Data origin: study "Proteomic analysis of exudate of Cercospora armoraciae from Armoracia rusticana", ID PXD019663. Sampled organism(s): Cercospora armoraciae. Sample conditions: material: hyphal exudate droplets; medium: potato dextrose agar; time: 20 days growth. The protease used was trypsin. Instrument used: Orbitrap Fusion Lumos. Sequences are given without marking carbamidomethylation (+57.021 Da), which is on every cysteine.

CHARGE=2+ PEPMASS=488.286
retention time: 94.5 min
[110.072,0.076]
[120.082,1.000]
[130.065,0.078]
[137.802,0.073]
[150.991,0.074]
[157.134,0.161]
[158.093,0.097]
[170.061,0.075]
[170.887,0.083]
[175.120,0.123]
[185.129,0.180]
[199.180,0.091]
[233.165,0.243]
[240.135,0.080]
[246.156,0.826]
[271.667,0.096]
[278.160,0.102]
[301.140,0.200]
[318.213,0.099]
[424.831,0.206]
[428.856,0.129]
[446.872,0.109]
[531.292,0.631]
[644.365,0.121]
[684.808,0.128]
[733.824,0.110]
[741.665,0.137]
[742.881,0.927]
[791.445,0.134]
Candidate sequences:
* IAFLGIDAR 99%
Modified residues: none
Formula: C45H74N12O12
Calculated mass: 974.5549 Da
Explained intensity: 51%
Cleavages seen: 5 of 8
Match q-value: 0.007
Measured neutral mass: 974.557 Da
Matched peaks: [(120.082, "Imm-F"), (246.156, "y2"), (531.292, "y5"), (185.129, "b2"), (157.134, "a2"), (791.445, "y7"), (175.120, "y1"), (644.365, "y6"), (158.093, "y1-17")]